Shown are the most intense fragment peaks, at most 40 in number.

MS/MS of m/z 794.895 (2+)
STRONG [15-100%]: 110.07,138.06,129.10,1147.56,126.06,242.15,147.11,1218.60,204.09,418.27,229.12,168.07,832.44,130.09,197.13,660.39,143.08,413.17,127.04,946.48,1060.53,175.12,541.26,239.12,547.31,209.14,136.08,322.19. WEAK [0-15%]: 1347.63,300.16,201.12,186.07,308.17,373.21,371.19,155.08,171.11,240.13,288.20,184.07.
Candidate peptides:
  AAVEASNNGDLESALK (0.99)
Formula: C65H109N19O27 | Theoretical neutral mass: 1587.7740 Da | Intensity explained: 42% | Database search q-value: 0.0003 | From protein: STI1 domain-containing protein (M513_06998, A0A085N6T5) | Protein positions: 111-126 | Stretches of unproven order: G9-D10, S13-L15
Fragment matches: [(129.10, "y1-H2O"), (130.09, "y1-NH3"), (143.08, "b2"), (147.11, "y1"), (242.15, "b3"), (300.16, "AVE internal"), (371.19, "b4"), (418.27, "y4"), (547.31, "y5"), (660.39, "y6"), (832.44, "y8"), (946.48, "y9"), (1060.53, "y10"), (1147.56, "y11"), (1218.60, "y12"), (1347.63, "y13")]

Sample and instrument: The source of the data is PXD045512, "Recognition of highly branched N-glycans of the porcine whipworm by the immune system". Taxonomy: Trichuris suis. Peptides were generated by digestion with trypsin. Measured on Q Exactive.